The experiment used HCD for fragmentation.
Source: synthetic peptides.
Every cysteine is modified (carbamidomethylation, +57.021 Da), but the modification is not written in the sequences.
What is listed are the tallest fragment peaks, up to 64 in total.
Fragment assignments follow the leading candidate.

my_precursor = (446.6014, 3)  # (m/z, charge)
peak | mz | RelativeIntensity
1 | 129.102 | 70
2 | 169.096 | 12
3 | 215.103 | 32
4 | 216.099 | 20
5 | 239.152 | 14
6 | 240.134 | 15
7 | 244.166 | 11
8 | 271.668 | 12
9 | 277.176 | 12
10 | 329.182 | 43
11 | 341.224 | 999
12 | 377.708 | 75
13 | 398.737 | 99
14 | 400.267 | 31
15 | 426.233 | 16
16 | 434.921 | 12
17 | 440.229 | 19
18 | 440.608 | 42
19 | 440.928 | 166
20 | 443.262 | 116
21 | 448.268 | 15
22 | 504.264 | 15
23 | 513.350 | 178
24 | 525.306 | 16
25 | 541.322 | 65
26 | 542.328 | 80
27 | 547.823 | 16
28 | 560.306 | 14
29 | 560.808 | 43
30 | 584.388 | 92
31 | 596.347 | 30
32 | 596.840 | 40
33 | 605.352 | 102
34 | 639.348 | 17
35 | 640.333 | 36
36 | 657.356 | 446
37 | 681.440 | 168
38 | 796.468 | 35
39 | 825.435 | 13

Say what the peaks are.
y2 +PK = 244.17 | y3 +R = 400.27 | y4 +L = 513.35 | y5 +A = 584.39 | y6 +P = 681.44 | y6++ = 341.22 | y7 +D = 796.47 | y7++ = 398.74 | y8++ +V = 448.27 | y10++ +SV = 541.32 | y11++ +Q = 605.35 | b4 = 443.26 | b5 +V = 542.33 | b5++ = 271.67 | b6 +D = 657.36 | b6++ = 329.18 | b7++ +P = 377.71 | b10++ +ALR = 547.82 | b11++ +P = 596.35 | y1-H2O = 129.10 | y11-NH3++ = 596.84 | b2-H2O = 239.15 | b2-NH3 = 240.13 | b4-NH3 = 426.23 | b5-NH3 = 525.31 | b6-H2O = 639.35 | b6-NH3 = 640.33 | precursor-NH3+++ = 440.93 | internal PA = 169.10 | internal VD = 215.10 | internal QS = 216.10

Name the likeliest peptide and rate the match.
KQSVVDPALRPK
Posterior probability: 99%

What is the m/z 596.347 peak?
m/z 596.347 is b11++: the first 11 residues (KQSVVDPALRP), charge 2+.

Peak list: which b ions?
b4, b5, b6, b7, b10 and b11.